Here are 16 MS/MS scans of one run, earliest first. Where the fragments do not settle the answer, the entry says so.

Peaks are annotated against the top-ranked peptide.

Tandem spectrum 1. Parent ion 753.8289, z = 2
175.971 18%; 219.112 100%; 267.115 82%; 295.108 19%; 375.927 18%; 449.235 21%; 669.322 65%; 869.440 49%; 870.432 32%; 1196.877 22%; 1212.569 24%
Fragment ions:
* 449.235 = y4
* 669.322 = y6
* 869.440 = y8
* 1212.569 = y11
* 295.108 = b2
* 267.115 = a2
Peptide: YMNNDSIGYNSTK
Assignment confidence: fairly confident, 90%

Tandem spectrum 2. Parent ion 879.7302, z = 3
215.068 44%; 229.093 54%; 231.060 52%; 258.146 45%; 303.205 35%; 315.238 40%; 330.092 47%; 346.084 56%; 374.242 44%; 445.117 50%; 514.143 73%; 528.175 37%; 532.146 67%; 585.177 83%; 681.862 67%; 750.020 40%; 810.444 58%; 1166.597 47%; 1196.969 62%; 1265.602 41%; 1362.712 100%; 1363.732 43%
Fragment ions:
* 374.242 = y3
* 810.444 = y7
* 1166.597 = y10
* 1362.712 = y12
* 681.862 = y12++
* 215.068 = b2
* 330.092 = b3
* 445.117 = b4
* 532.146 = b5
* 514.143 = b5-H2O
* 585.177 = b6-H2O
* 229.093 = NN internal
* 231.060 = DD internal
* 258.146 = SAV internal
Peptide: [Acetyl]-GDDDSAVNNNGSSPVNNQGEHIQVK
Assignment confidence: fairly confident, 90%

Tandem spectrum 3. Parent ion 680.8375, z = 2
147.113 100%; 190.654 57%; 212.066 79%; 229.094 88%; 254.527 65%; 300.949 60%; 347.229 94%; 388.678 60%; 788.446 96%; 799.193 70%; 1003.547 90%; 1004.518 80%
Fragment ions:
* 147.113 = y1
* 347.229 = y3
* 788.446 = y7
* 1003.547 = y9
* 229.094 = b2
* 212.066 = b2-NH3
Peptide: NNESQLDNVSIK
Assignment confidence: fairly confident, 90%

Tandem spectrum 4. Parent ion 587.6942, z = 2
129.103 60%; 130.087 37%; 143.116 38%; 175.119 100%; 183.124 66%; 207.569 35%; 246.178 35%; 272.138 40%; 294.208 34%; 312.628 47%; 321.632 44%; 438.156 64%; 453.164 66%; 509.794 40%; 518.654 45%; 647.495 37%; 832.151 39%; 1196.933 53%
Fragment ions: -
Peptide: unidentified

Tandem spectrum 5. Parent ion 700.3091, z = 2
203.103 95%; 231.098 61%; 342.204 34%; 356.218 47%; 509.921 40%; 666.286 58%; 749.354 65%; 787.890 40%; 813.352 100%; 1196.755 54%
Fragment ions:
* 666.286 = y5
* 813.352 = y6
* 231.098 = b2
* 749.354 = y6-CH4SO
* 203.103 = a2
Peptide: TEENIFENM[Oxidation]TR
Assignment confidence: fairly confident, 90%

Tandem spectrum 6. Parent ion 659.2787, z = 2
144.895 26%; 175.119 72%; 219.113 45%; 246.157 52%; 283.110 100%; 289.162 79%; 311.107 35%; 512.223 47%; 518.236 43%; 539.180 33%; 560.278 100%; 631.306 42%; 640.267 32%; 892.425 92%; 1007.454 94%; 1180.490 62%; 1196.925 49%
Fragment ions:
* 175.119 = y1
* 289.162 = y2
* 518.236 = y4
* 892.425 = y8
* 1007.454 = y9
* 311.107 = b2
* 283.110 = a2
Peptide: M[Oxidation]YDGGFLNDNR
Assignment confidence: confident, 99%

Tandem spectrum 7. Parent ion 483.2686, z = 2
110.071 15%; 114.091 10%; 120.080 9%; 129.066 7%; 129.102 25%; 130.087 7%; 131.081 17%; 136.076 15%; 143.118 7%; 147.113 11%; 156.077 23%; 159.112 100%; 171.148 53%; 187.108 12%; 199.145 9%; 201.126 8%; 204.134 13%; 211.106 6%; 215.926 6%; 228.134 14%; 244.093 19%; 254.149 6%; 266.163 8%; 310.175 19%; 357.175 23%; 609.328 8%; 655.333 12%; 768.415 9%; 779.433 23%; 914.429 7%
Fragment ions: -
Peptide: no reliable match

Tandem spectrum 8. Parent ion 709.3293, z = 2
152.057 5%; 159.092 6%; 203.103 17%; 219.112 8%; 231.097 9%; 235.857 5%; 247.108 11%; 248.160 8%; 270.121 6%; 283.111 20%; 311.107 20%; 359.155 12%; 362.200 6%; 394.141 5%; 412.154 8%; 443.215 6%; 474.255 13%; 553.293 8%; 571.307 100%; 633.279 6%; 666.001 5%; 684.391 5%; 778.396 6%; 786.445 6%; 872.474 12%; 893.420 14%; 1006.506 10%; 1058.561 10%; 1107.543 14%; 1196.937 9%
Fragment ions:
* 362.200 = y3
* 778.396 = y7
* 893.420 = y8
* 1006.506 = y9
* 1107.543 = y10
* 311.107 = b2
* 412.154 = b3
* 247.108 = b2-CH4SO
* 394.141 = b3-H2O
* 283.111 = a2
Peptide: M[Oxidation]YTIDTSDLTNK
Assignment confidence: fairly confident, 90%
Further peaks fit a co-eluting peptide: TEQWSTLPPETK (2+), giving b2 231.097, y2 248.160, b3 359.155, y4 474.255, y5 571.307, y6 684.391, y8 872.474

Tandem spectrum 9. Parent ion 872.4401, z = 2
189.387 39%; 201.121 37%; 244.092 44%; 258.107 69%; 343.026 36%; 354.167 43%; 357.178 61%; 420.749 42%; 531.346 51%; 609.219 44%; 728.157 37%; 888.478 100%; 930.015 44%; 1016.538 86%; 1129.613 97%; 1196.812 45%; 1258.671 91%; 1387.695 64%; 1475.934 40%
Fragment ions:
* 531.346 = y5
* 888.478 = y8
* 1016.538 = y9
* 1129.613 = y10
* 1258.671 = y11
* 1387.695 = y12
* 357.178 = b3
* 201.121 = a2
* 244.092 = DQ internal
* 258.107 = QE internal
Peptide: IDQEELQNNESALIK
Assignment confidence: fairly confident, 90%

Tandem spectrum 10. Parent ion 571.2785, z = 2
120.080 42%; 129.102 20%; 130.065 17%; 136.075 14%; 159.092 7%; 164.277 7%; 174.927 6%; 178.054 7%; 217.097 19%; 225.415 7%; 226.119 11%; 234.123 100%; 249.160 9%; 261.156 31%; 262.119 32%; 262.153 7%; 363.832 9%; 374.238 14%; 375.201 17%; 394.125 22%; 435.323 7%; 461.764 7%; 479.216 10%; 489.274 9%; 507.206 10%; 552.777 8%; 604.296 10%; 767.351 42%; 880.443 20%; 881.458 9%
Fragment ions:
* 261.156 = y2
* 374.238 = y3
* 489.274 = y4
* 604.296 = y5
* 767.351 = y6
* 880.443 = y7
* 262.119 = b2
* 375.201 = b3
* 129.102 = y1-H2O
* 234.123 = a2
* 394.125 = YDD internal
* 507.206 = IYDD internal
* 120.080 = immonium F
* 136.075 = immonium Y
Peptide: NFIYDDINK
Assignment confidence: confident, 99%

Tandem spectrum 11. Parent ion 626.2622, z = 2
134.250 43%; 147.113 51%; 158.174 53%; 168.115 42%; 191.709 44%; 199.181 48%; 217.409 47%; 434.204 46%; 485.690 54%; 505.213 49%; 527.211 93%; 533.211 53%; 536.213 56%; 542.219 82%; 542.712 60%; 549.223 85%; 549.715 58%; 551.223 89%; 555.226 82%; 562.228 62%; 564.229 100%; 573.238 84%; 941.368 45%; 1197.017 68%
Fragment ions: -
Peptide: unassigned

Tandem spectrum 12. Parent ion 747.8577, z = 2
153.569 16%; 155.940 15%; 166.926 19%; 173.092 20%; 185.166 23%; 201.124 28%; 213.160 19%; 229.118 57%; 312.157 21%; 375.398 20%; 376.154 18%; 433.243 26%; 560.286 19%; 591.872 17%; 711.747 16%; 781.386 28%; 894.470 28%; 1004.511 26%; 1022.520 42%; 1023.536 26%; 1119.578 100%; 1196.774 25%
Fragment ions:
* 781.386 = y6
* 894.470 = y7
* 1022.520 = y8
* 1119.578 = y9
* 560.286 = y9++
* 229.118 = b2
* 376.154 = b3
* 1004.511 = y8-H2O
* 312.157 = b3-CH4SO
* 201.124 = a2
Peptide: VEM[Oxidation]PQLDQYLDK
Assignment confidence: fairly confident, 90%

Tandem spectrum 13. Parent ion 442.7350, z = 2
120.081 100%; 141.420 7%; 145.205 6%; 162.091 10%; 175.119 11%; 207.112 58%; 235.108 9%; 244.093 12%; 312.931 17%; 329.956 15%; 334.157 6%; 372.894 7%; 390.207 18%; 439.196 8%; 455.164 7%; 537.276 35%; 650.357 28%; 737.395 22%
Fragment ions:
* 175.119 = y1
* 390.207 = y3
* 537.276 = y4
* 650.357 = y5
* 737.395 = y6
* 235.108 = b2
* 207.112 = a2
* 120.081 = immonium F
Peptide: FSIFSQR
Assignment confidence: confident, 99%

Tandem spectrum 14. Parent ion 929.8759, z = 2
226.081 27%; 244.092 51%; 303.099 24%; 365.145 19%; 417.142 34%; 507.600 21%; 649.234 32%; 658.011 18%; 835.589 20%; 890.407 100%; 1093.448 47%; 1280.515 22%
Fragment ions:
* 1093.448 = y8
* 303.099 = b2
* 417.142 = b3
* 649.234 = b5-H2O
* 365.145 = NYS internal
Peptide: [Acetyl]-MENYSVYSC[Carbamidomethyl]NYQMK
Assignment confidence: tentative, 60%

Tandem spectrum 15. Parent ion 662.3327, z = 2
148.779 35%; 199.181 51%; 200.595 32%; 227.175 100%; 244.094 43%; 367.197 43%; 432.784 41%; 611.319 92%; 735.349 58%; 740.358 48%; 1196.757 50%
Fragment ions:
* 367.197 = y3
* 611.319 = y5
* 740.358 = y6
* 244.094 = b2
Peptide: NENILEPFGYK
Assignment confidence: fairly confident, 90%

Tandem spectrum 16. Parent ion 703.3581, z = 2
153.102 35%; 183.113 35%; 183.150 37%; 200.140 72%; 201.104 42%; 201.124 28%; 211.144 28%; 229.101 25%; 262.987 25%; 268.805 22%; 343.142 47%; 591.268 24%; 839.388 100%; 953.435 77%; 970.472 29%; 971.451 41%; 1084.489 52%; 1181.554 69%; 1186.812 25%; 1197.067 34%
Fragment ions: -
Peptide: unknown

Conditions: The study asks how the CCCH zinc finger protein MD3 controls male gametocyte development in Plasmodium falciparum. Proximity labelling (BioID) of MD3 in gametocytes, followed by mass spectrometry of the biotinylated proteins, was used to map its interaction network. Conditions of this sample: organism: Plasmodium falciparum. enzyme=trypsin. The technique used to fragment the peptides was HCD.